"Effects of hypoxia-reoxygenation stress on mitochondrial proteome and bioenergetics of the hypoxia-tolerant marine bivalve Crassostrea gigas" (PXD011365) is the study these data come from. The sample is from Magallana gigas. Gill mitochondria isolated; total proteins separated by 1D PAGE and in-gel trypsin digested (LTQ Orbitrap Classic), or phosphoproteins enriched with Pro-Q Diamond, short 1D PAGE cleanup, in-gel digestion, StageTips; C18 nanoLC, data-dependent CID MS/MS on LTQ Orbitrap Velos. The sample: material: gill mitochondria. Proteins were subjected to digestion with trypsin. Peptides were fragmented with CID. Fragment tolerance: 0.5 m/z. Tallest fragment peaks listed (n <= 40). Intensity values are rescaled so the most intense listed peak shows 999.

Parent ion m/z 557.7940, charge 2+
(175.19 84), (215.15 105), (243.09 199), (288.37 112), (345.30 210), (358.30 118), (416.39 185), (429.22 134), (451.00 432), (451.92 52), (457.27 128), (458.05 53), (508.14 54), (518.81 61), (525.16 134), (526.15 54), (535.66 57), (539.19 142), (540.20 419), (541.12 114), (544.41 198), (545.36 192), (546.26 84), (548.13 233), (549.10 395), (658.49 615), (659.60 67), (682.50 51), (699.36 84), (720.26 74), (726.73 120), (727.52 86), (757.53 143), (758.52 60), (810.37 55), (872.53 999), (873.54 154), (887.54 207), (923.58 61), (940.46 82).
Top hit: LEDVNQQLR 99%
Modifications: none
Formula: C46H79N15O17
Share of listed intensity explained: 57%
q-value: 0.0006
Precursor neutral mass: 1113.573 Da
Fragment ions:
175.19: y1
215.15: a2
243.09: b2
288.37: y2
358.30: b3
416.39: y3
457.27: b4
544.41: y4
549.10: p-H2O^2
658.49: y5
659.60: y5+i
682.50: b6-NH3
699.36: b6
757.53: y6
758.52: y6+i
810.37: b7-NH3
872.53: y7
873.54: y7+i
923.58: b8-NH3
940.46: b8